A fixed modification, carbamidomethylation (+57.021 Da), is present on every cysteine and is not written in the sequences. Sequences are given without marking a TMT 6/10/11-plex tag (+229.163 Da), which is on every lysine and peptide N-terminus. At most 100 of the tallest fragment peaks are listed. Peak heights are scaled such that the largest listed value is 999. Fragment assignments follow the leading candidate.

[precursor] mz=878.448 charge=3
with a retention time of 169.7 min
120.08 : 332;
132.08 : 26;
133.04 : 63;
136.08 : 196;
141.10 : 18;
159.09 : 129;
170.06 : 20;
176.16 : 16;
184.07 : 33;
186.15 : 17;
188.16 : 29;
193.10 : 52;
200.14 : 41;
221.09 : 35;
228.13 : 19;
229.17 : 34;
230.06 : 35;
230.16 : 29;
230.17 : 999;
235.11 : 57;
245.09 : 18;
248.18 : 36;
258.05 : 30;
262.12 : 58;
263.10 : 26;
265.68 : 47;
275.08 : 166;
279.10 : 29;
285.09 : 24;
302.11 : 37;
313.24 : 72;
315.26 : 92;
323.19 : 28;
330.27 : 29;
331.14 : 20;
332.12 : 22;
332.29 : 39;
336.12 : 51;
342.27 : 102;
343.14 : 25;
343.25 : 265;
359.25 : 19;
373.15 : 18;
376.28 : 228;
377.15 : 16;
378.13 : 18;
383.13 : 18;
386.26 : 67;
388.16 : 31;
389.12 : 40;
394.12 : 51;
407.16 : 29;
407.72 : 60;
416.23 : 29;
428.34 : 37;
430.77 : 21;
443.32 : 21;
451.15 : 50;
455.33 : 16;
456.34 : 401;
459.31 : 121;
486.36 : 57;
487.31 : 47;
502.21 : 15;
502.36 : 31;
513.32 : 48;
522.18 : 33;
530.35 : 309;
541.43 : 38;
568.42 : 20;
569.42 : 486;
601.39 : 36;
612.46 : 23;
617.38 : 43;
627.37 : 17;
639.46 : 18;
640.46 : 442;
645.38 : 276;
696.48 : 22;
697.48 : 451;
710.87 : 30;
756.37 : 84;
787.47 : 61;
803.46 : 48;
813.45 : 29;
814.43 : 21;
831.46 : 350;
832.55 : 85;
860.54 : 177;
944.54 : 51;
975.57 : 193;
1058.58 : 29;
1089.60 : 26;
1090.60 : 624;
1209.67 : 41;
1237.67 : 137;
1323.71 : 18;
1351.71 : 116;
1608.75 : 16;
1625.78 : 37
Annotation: {"tag ion": 230.17, "b8": 1090.60, "b3": 569.42, "b5": 697.48, "b4": 640.46, "b2": 456.34, "y5-CH4SO": 831.46, "imm. F": 120.08, "y3-CH4SO": 530.35, "y4-CH4SO": 645.38, "b1": 343.25, "y1": 376.28, "imm. Y": 136.08, "b7": 975.57, "b6": 860.54, "NC internal": 275.08, "b9": 1237.67, "imm. W": 159.09, "y2-CH4SO": 459.31, "b10": 1351.71, "a1": 315.26, "a6": 832.55, "imm. C(cam)": 133.04, "FN internal": 262.12, "DF-CO internal": 235.11, "GY-CO internal": 193.10, "y6-CH4SO": 944.54, "GYD internal": 336.12, "YDD internal": 394.12, "GYDD internal": 451.15, "a9": 1209.67, "NI-CO internal": 200.14, "NCN internal": 389.12, "a3": 541.43, "WD internal": 302.11, "a2": 428.34, "b12": 1625.78, "GY internal": 221.09, "CNI internal": 388.16, "y7-CH4SO": 1058.58, "YD internal": 279.10, "AGYD internal": 407.16, "DF internal": 263.10, "a4": 612.46, "y1-NH3": 359.25, "NI internal": 228.13, "WDA internal": 373.15, "DDF internal": 378.13, "a10": 1323.71, "DFN internal": 377.15, "b12-NH3": 1608.75, "NCNI internal": 502.21}
Candidate peptides:
1. LLLAGYDDFNCNIWDAM(+15.99)K (good)
PTMs: oxidation on M17; Explained intensity: 82%; Backbone bonds with an ion: 12 of 17; Stretches of unproven order: C11-N12, I13-M17

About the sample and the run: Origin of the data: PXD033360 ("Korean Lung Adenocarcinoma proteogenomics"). The sample comes from Homo sapiens. Sample details: material: lung tissue; clinical group: never-smoker lung adenocarcinoma without EGFR or ALK alteration; extract: tryptic peptides, high-pH reversed-phase fraction, global proteome; fraction: 21. Digestion: trypsin. Measured on Q Exactive (HCD).